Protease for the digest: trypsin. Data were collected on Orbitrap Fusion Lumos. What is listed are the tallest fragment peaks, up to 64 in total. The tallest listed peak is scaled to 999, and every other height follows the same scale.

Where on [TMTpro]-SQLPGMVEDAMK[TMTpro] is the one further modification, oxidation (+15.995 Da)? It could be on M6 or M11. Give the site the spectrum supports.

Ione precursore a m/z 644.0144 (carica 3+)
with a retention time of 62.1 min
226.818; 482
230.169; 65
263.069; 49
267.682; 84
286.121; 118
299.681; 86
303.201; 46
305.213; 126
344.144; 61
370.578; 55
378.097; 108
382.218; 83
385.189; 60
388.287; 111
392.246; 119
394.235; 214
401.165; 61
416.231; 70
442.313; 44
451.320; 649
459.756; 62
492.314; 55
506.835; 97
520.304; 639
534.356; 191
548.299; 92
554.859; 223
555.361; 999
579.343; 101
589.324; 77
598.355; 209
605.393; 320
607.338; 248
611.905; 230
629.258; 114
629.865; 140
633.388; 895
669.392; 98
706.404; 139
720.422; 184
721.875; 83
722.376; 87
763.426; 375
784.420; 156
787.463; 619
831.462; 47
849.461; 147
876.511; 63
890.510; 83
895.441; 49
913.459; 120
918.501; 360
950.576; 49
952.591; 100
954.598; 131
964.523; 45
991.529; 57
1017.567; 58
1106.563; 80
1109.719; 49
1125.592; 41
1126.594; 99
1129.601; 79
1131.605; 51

The site that agrees with y2 at 598.355, y4 at 784.420 and b6 at 918.501 is M11 and not M6. So it is M11: [TMTpro]-SQLPGMVEDAM[Oxidation]K[TMTpro].

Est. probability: 99%
Peak identities:
mz,ion
633.388,b3
451.320,y1
520.304,b2
787.463,b5
918.501,b6
605.393,a3
598.355,y2
534.356,y2-CH4SO
720.422,y4-CH4SO
784.420,y4
849.461,y5-CH4SO
305.213,whole tag
913.459,y5
392.246,b1
286.121,internal PGM
629.258,internal PGMVED
669.392,y3
299.681,y2^2+
267.682,y2-CH4SO^2+
890.510,a6
344.144,internal VED
385.189,internal PGMV
1017.567,b7
492.314,a2
Further peaks fit a co-eluting peptide: [TMTpro]-SGASVGIDDM[Oxidation]VIPEK[TMTpro]K[TMTpro], 4+, precursor 644.37. Ions: b4 607.338, b5 706.404, b6 763.426, b7 876.511, b9 1106.563, y4 1109.719